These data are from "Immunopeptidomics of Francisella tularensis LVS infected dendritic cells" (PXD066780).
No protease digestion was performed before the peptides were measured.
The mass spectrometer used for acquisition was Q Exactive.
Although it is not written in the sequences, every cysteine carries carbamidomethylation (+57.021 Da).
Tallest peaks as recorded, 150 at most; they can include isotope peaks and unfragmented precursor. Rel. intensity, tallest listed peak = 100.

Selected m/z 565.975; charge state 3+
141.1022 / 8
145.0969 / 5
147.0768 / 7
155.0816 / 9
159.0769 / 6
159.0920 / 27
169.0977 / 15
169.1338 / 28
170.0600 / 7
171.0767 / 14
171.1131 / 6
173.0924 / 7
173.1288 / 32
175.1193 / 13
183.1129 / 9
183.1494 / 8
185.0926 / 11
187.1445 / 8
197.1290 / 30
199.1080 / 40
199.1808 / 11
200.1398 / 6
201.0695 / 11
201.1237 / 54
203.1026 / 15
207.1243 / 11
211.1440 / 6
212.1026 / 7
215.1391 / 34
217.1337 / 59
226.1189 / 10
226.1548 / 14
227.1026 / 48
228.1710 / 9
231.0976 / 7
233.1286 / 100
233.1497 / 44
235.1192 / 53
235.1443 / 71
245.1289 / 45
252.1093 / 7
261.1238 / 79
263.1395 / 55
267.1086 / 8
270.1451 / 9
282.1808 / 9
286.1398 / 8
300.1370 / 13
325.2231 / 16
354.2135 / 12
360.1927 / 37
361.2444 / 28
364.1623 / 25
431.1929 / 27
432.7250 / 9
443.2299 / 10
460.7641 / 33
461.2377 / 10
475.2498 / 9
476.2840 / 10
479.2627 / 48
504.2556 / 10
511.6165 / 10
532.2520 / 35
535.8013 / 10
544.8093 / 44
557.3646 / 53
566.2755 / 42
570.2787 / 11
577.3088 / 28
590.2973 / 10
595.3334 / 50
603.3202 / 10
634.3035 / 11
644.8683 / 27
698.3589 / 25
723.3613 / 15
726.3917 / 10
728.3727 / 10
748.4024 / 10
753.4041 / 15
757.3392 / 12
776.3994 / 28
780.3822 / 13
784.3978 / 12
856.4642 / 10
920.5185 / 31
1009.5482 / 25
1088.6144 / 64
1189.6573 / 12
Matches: {"FPYVTPAPHEPVKTL": "99%"}
Mods: none; Chemical formula: C82H122N18O21; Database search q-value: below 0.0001; From protein: E3 ubiquitin-protein ligase MGRN1 (Mgrn1, Q9D074); Protein positions: 70-84; Organism: Mus musculus; Order taken from the database: F1-P2, P6-A7, P8-E10, P11-V12, T14-L15
Identified fragments:
* 1088.6144 = y10
* 217.1337 = a2
* 557.3646 = y5
* 595.3334 = y11^2+
* 245.1289 = b2
* 544.8093 = y10^2+
* 233.1497 = y2
* 360.1927 = int PYV
* 532.2520 = int PAPHE
* 215.1391 = y2-H2O
* 460.7641 = y8^2+
* 920.5185 = y8
* 361.2444 = y3
* 776.3994 = b7
* 644.8683 = y12^2+
* 364.1623 = int PHE
* 325.2231 = int PVK
* 1189.6573 = y11
* 570.2787 = b10^2+
* 461.2377 = int PYVT
* 535.8013 = y10-H2O^2+
* 726.3917 = y13^2+
* 748.4024 = a7
* 590.2973 = b5-H2O
* 270.1451 = int TPA